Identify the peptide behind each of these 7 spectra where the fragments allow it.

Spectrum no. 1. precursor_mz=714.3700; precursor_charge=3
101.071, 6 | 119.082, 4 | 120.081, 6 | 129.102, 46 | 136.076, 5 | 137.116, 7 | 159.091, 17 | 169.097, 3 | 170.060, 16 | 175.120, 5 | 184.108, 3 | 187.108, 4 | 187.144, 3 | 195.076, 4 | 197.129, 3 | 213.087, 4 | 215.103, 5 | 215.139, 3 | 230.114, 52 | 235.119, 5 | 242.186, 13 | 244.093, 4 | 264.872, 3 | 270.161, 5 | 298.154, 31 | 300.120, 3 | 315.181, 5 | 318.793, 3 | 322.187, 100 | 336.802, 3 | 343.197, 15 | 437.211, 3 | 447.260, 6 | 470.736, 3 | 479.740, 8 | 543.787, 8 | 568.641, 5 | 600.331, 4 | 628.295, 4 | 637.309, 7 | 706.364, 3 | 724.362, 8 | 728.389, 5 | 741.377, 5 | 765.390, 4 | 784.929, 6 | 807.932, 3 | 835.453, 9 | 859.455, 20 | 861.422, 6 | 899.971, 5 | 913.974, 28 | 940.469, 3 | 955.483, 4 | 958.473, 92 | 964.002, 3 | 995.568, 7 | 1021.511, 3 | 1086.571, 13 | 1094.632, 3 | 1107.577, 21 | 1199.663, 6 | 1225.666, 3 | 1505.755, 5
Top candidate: WKPDSVTQIKPHSTVDFR
Estimated confidence: very likely, 90%
Formula: C97H149N27O28
Error: -8.6 ppm
Bond coverage: 10 of 17
Interpreted peaks:
101.071  imm. Q
120.081  imm. F
159.091  imm. W
169.097  int(SV-18)
175.120  y1
187.108  int(SV)
213.087  int(PD)
215.103  int(VD)
230.114  int(TQ)
235.119  int(PH)
242.186  int(IK)
298.154  b2-17
300.120  int(PDS)
315.181  b2
322.187  y2
343.197  int(TQI)
437.211  y3
470.736  y8-18^2+
479.740  y8^2+
543.787  y9^2+
600.331  y10^2+
628.295  int(PDSVTQ)
724.362  y6
807.932  y14^2+
861.422  y7
913.974  y16^2+
940.469  y8-18
958.473  y8
1086.571  y9
1199.663  y10

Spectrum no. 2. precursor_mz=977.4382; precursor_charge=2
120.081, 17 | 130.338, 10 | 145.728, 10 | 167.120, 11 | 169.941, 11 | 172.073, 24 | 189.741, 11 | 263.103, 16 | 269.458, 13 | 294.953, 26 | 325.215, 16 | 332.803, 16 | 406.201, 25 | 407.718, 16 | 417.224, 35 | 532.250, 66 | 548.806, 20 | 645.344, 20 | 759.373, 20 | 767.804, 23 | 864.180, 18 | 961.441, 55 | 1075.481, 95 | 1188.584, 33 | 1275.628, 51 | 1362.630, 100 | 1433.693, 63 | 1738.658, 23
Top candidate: GNFDSASSLNSDNLDAGNR
Estimated confidence: very likely, 90%
Formula: C77H120N26O34
Error: +8.1 ppm
Bond coverage: 9 of 18
Interpreted peaks:
120.081  imm. F
172.073  b2
263.103  int(FD)
417.224  y4
532.250  y5
645.344  y6
759.373  y7
961.441  y9
1075.481  y10
1188.584  y11
1362.630  y13

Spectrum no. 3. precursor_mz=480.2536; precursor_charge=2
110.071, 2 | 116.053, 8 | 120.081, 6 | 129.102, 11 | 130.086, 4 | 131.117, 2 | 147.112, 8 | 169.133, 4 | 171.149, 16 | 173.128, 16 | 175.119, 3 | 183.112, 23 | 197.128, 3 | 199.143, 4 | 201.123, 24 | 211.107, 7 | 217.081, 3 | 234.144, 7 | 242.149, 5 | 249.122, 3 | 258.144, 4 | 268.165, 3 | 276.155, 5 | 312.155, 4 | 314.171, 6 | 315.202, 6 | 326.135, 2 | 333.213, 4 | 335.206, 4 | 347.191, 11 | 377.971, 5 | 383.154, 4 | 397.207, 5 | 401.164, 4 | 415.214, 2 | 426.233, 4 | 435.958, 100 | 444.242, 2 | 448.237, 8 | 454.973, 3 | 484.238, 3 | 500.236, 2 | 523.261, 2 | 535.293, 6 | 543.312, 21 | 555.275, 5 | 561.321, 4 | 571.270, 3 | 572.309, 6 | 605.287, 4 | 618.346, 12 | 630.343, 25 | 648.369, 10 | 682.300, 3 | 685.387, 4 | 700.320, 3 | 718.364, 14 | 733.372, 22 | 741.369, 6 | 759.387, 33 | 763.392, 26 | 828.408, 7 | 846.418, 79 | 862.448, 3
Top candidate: ISESPVAEK
Estimated confidence: near certain, 99%
Formula: C41H70N10O16
Error: -4.7 ppm
Bond coverage: 7 of 8
Interpreted peaks:
129.102  y1-18
130.086  y1-17
147.112  y1
169.133  int(PV-28)
173.128  a2
183.112  b2-18
197.128  int(PV)
201.123  b2
217.081  int(SE)
258.144  y2-18
268.165  int(PVA)
276.155  y2
312.155  b3-18
347.191  y3
397.207  int(PVAE)
401.164  int(SESP)
543.312  y5
630.343  y6
741.369  y7-18
759.387  y7
828.408  y8-18
846.418  y8

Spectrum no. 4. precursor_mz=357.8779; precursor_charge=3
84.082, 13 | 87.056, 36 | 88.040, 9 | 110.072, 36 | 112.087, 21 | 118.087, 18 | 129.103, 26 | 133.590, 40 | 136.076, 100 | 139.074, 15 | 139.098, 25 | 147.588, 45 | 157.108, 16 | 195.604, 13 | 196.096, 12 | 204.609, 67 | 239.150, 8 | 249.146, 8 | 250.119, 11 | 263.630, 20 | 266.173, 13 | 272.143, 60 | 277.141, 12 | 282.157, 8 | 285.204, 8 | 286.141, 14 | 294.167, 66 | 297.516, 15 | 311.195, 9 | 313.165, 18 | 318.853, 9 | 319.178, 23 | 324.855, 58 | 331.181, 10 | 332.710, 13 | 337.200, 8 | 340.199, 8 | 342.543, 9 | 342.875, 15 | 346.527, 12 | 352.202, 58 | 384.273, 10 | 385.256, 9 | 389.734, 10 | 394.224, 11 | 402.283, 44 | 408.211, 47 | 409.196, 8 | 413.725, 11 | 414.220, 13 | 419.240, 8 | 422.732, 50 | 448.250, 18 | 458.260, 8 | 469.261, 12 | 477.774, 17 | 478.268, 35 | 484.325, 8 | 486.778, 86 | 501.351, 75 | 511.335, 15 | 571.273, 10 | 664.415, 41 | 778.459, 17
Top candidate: RHNYVRKV
Estimated confidence: near certain, 99%
Formula: C47H78N18O11
Error: +2.0 ppm
Bond coverage: 7 of 7
Interpreted peaks:
84.082  imm. K-17
87.056  imm. N
110.072  imm. H
112.087  imm. R-17
118.087  y1
136.076  imm. Y
139.074  b2-17^2+
147.588  b2^2+
195.604  b3-18^2+
196.096  b3-17^2+
204.609  b3^2+
266.173  a2
277.141  b2-17
285.204  int(RK)
286.141  b4^2+
294.167  b2
332.710  y5^2+
352.202  precursor-17^3+
384.273  y3-18
385.256  y3-17
389.734  y6^2+
402.283  y3
408.211  b3
413.725  b6^2+
419.240  int(YVR)
458.260  y7^2+
469.261  b7-17^2+
477.774  b7^2+
484.325  y4-17
501.351  y4
571.273  b4
664.415  y5
778.459  y6

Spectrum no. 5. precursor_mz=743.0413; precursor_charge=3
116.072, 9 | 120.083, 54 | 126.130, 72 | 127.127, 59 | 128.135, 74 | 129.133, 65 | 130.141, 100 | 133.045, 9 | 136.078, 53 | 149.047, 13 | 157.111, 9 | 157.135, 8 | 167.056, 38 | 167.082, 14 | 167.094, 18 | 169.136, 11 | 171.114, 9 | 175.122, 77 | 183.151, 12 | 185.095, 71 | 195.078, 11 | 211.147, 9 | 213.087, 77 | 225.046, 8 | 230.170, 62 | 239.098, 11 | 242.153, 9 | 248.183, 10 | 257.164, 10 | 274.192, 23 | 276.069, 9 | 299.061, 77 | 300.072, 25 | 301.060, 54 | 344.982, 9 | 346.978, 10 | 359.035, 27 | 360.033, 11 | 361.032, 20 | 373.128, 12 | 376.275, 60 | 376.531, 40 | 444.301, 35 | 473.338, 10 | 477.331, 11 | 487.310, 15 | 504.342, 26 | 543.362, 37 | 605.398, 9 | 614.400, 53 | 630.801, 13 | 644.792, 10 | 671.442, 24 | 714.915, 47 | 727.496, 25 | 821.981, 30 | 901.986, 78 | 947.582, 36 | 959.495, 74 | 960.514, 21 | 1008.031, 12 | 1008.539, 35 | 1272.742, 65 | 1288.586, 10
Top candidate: PDPN(+0.98)C(+57.02)VDRPVEGYLAVAVVR
Estimated confidence: near certain, 99%
Formula: C97H155N27O31S
Error: -3.7 ppm
Bond coverage: 13 of 19
Interpreted peaks:
133.045  imm. C(cam)
136.078  imm. Y
157.111  y1-18
175.122  y1
185.095  a2
195.078  b2-18
213.087  b2
242.153  int(AVA)
257.164  y2-17
274.192  y2
444.301  y4
543.362  y5
614.400  y6
714.915  y13^2+
727.496  y7
821.981  y15^2+
901.986  y16^2+
947.582  y9
959.495  y17^2+
1008.031  y18^2+
1272.742  y12

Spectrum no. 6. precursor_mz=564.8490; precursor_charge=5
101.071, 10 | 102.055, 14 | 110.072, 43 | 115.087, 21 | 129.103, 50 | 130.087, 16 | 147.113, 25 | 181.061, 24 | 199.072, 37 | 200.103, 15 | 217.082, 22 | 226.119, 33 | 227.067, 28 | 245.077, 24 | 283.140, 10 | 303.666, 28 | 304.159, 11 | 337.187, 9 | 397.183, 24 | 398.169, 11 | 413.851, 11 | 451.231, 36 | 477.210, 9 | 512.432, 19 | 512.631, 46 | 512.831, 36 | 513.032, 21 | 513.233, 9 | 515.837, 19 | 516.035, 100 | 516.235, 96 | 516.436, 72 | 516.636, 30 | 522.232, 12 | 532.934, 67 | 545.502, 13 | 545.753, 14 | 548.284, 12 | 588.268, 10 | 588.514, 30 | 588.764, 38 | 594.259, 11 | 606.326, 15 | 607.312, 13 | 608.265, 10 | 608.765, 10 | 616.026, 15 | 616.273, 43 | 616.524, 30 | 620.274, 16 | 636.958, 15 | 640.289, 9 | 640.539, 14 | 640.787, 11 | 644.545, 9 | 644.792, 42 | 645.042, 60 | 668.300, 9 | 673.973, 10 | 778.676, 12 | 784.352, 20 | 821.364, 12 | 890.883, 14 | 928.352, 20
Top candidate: EDPQGDAAQKTDTSHHDQDHPTFN(+0.98)K
Estimated confidence: toss-up, 45%
Runners-up: EDPQGDAAQKTDTSHHDQ(+0.98)DHPTFNK - toss-up, 40%
Interpreted peaks (best match):
101.071  imm. Q
102.055  a1
110.072  imm. H
129.103  y1-18
130.087  y1-17
147.113  y1
217.082  a2
227.067  b2-18
245.077  b2
304.159  y5^2+
413.851  y10^3+
516.035  y23^5+
516.235  y23^5+ M+1
516.436  y23^5+ M+2
516.636  y23^5+ M+3
522.232  y13^3+
594.259  y15^3+
607.312  y5
620.274  y10^2+
636.958  y16^3+
784.352  y21^3+
890.883  y15^2+

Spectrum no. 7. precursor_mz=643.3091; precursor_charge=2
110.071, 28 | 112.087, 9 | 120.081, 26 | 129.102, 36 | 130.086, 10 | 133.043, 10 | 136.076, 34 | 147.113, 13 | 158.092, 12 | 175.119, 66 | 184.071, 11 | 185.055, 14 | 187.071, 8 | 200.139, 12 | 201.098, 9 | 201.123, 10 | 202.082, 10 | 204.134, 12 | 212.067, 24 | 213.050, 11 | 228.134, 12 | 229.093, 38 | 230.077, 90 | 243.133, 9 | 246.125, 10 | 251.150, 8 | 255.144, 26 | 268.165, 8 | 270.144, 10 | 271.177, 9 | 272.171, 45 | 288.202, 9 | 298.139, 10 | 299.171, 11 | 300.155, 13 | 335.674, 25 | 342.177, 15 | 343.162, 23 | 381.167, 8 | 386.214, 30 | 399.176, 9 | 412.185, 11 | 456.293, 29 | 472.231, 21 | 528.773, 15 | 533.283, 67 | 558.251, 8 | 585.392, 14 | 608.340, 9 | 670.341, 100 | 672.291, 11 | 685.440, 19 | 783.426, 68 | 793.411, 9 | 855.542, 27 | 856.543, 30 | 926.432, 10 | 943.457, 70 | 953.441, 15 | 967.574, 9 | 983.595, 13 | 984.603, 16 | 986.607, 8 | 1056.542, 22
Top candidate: N(+0.98)NLC(+57.02)LHFNPR
Estimated confidence: toss-up, 50%
Runners-up: NN(+0.98)LC(+57.02)LHFNPR - toss-up, 50%
Interpreted peaks (best match):
110.071  imm. H
112.087  imm. R-17
120.081  imm. F
133.043  imm. C(cam)
158.092  y1-17
175.119  y1
200.139  int(NL-28)
202.082  a2
212.067  b2-18
213.050  b2-17
228.134  int(NL)
230.077  b2
251.150  int(LH)
255.144  y2-17
272.171  y2
335.674  y5^2+
343.162  b3
386.214  y3
399.176  int(HFN)
472.231  y7^2+
528.773  y8^2+
533.283  y4
558.251  int(C(+57.02)LHF)
670.341  y5
783.426  y6
926.432  y7-17
943.457  y7
1056.542  y8

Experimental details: Taxon: Homo sapiens. MS2 fragmentation method: HCD.